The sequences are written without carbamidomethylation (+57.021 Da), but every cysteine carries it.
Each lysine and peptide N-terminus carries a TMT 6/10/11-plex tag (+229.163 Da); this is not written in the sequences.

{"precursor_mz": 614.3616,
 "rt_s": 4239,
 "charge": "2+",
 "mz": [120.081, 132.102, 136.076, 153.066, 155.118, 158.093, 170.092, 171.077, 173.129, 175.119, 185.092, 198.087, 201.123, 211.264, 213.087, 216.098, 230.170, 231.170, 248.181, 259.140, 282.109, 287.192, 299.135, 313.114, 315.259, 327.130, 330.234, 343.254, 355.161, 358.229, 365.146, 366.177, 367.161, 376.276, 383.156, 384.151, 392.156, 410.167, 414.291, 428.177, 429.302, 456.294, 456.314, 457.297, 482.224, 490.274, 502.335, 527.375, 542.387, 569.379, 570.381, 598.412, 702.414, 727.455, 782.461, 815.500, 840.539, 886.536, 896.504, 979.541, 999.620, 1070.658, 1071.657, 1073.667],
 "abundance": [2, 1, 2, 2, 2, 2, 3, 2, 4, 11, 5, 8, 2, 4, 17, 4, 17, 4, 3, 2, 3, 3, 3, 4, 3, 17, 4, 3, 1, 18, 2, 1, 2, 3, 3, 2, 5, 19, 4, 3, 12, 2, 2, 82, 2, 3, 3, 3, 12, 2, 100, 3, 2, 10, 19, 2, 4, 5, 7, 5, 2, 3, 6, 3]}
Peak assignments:
b4: 570.381
b3: 457.297
b6: 782.461
b2: 358.229
internal-PD: 213.087
internal-PDN: 327.130
tag ion: 230.170
a4: 542.387
a3: 429.302
internal-NT-H2O: 198.087
b7: 896.504
b8-H2O: 979.541
internal-PD-CO: 185.092
internal-TV-CO: 173.129
a2: 330.234
y2: 231.170
internal-NT: 216.098
internal-PDNT: 428.177
b1: 287.192
internal-TV: 201.123
y1: 132.102
Possible sequences:
- GAVIPDNTVI (confidence 0.99)
Mods: only the fixed ones; Molecular formula: C52[13C]4H95N12[15N]O17; Monoisotopic mass: 1226.7073 Da; Error: +1.1 ppm; Intensity explained: 70%; Organism: Synechococcus elongatus; Order not fixed by the main ion series: P5-D6
Probably mixed in: LAIAEIITR, charge 2, m/z 614.90; its peaks: y1 175.119, b2 414.291, y4 502.335, b3 527.375, b4 598.412, y6 702.414, b5 727.455, y7 815.500, b6 840.539, y8 886.536

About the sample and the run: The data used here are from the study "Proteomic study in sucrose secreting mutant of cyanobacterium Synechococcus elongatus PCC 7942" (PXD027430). Origin (species): Synechococcus elongatus PCC 7942 = FACHB-805. Sample conditions: strain: PCC 7942. The digestion used trypsin. These spectra were measured on Q Exactive HF.